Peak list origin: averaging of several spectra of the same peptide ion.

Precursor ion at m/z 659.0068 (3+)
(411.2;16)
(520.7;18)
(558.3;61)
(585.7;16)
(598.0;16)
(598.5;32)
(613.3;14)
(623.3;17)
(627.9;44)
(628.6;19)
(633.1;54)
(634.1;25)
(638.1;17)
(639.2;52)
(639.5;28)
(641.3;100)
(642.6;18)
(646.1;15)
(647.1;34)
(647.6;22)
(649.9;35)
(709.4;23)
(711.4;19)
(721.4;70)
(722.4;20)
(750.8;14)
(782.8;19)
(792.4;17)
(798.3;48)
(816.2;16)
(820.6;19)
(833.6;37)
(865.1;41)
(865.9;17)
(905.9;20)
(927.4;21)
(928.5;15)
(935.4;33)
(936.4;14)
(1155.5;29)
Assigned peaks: 411.2: y3 +TYK; 558.3: y4 +F; 721.4: y5 +Y; 820.6: y6 +V; 935.4: y7 +D; 633.1: y10^2 +TDL; 598.5: b6; 711.4: b7 +L; 927.4: b9 +TD; 520.7: b10^2 +L; 1155.5: b11 +D; 627.9: b12^2 +V; 709.4: b13^2 +Y; 782.8: b14^2 +F; 833.6: b15^2 +T; 722.4: y5 M+1; 928.5: b9 M+1; 936.4: y7 M+1
Call: VEAAQVLTDLDVYFTYK
Estimated confidence: firm, 99%
Mods: none | Theoretical neutral mass: 1973.9986 Da | Intensity explained: 47%

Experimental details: The sample material stems from Schizosaccharomyces pombe. Fragmentation | CID. MS2 resolution: low (0.5 m/z tolerance).